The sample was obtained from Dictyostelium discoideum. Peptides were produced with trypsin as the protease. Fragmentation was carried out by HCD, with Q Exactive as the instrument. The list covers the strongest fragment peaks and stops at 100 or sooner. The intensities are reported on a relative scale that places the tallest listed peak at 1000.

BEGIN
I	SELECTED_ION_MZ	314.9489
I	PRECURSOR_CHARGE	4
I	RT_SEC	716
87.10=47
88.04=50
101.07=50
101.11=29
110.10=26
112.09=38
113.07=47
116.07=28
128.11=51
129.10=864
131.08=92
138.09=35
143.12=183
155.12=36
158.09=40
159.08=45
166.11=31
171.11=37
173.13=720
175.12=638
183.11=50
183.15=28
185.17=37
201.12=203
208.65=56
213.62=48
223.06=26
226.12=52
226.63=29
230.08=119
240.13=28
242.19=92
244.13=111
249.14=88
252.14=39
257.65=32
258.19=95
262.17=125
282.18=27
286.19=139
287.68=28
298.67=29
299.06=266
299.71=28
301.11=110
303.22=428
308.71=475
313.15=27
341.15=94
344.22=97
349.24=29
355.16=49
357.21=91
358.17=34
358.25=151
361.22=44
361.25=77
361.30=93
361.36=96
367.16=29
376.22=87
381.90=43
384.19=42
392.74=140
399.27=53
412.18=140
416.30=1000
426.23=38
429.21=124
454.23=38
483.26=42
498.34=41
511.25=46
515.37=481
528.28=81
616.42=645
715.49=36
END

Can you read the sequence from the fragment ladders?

Precursor (4+) at m/z 314.9489: neutral mass 1255.766 Da.

The y series goes from the C-terminus, and its starting value is water plus a proton (19.018):
y1 175.12: +156.10 = R
y2 303.22: +128.10 = K
y3 416.30: +113.08 = L/I
y4 515.37: +99.07 = V
y5 616.42: +101.05 = T
y6 715.49: +99.07 = V
Last y -> MH+ (whole peptide): 541.28 = a stretch that the mass alone does not identify

b series, N-terminal end first, starting from the mass of a proton (1.007):
b2 242.19: +241.18 = perhaps K + L/I (order unknown)
b3 357.21: +115.02 = D

b 357.21 plus y 715.49 differs from the neutral mass plus two protons by 185.08 = perhaps A + N, or G + Q (order unknown)

These steps get as far as <gap 241.18>D<gap 185.08>VTVLKR, leaving the gaps open. L stands for leucine or isoleucine, which have the same mass.

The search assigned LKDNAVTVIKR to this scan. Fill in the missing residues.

241.18 Da is LK, whose residues add up to 241.179.
185.08 Da is NA, whose residues add up to 185.080.
Calculated mass 1255.761 Da; observed 1255.766 Da.

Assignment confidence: 0.99
Assigned peaks: 416.30 -> y3, 173.13 -> int. VT-CO, 616.42 -> y5, 175.12 -> y1, 515.37 -> y4, 308.71 -> y5²⁺, 303.22 -> y2, 201.12 -> int. VT, 143.12 -> int. AV-CO, 358.25 -> y6²⁺, 286.19 -> y2-NH3, 429.21 -> int. KDNA, 230.08 -> int. DN, 244.13 -> int. KD, 301.11 -> int. DNA, 258.19 -> y4²⁺, 242.19 -> b2, 357.21 -> b3, 208.65 -> y3²⁺, 399.27 -> y3-NH3, 88.04 -> imm(D), 183.11 -> int. VT-H2O, 381.90 -> y10³⁺, 498.34 -> y4-NH3, 158.09 -> y1-NH3, 454.23 -> b4-NH3, 112.09 -> imm(R-NH3), 171.11 -> int. AV, 715.49 -> y6, 358.17 -> int. KDN, 101.11 -> imm(K), 349.24 -> y6-H2O²⁺, 299.71 -> y5-H2O²⁺